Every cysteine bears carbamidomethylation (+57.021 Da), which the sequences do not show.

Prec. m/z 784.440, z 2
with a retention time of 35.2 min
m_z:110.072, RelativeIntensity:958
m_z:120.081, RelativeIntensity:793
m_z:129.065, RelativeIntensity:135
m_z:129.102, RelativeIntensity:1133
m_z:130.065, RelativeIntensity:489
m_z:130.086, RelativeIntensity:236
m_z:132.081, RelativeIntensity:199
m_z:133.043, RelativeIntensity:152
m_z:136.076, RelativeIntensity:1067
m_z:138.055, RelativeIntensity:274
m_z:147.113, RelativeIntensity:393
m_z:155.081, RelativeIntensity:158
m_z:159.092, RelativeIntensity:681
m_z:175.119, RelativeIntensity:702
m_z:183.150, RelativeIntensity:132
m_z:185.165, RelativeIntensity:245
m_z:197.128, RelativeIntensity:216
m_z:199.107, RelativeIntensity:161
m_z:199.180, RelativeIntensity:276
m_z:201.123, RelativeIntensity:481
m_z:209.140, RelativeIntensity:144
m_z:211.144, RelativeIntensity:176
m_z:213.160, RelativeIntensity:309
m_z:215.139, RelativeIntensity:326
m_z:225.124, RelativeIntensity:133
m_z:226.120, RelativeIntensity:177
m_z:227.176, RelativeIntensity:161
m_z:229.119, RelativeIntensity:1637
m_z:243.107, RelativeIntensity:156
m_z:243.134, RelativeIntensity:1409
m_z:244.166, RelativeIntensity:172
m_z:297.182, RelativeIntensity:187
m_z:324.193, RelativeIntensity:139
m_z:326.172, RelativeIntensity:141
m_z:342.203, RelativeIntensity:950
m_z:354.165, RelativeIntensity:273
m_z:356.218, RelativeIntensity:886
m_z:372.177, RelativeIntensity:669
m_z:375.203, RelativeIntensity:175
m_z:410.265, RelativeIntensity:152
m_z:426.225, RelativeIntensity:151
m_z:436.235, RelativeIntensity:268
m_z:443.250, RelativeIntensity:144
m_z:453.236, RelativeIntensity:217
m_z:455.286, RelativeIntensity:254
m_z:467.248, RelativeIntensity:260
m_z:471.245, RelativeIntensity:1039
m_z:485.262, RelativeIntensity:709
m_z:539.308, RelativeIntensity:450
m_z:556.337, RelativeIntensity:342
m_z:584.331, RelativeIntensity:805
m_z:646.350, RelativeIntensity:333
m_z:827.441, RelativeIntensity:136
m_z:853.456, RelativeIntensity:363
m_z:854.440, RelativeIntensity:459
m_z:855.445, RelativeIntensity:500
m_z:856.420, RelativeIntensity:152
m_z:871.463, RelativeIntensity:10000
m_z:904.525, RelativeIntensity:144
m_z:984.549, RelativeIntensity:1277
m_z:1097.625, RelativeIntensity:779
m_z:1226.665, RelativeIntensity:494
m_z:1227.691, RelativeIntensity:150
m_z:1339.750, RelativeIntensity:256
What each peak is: 175.12 (y1 +R) | 375.20 (y3 +AE) | 646.35 (y6 +GTL) | 871.46 (y8 +PQ) | 436.24 (y8(2+)) | 984.55 (y9 +I) | 1097.63 (y10 +L) | 1226.67 (y11 +E) | 1339.75 (y12 +L) | 229.12 (b2 +VE) | 342.20 (b3 +L) | 471.25 (b4 +E) | 584.33 (b5 +L) | 853.46 (y8-18) | 854.44 (y8-17) | 324.19 (b3-18) | 453.24 (b4-18) | 904.53 (b8-18) | 201.12 (a2) | 443.25 (a4) | 556.34 (a5) | 183.15 (internal-IP-28) | 197.13 (internal-TL-18) | 199.18 (internal-LI-28) | 211.14 (internal-IP) | 215.14 (internal-TL) | 225.12 (internal-EL-18) | 226.12 (internal-PQ) | 227.18 (internal-LI) | 243.13 (internal-EL) | 354.17 (internal-ELE-18) | 356.22 (internal-LEL) | 372.18 (internal-ELE) | 485.26 (internal-ELEL) | 855.45 (y8-17 M+1)
First choice: VELELIPQGTLAER (prob. 0.99)
Elemental formula: C69H118N18O23 | Theoretical neutral mass: 1566.8617 Da | Share of listed intensity explained: 73% | Bond coverage: 8 of 13 | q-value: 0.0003 | Order taken from the database: V1-E2, P7-Q8, G9-L11, A12-E13

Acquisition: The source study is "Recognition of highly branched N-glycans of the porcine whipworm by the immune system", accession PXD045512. The sample originates from Trichuris suis. Enzyme: trypsin. For these measurements the instrument was Q Exactive.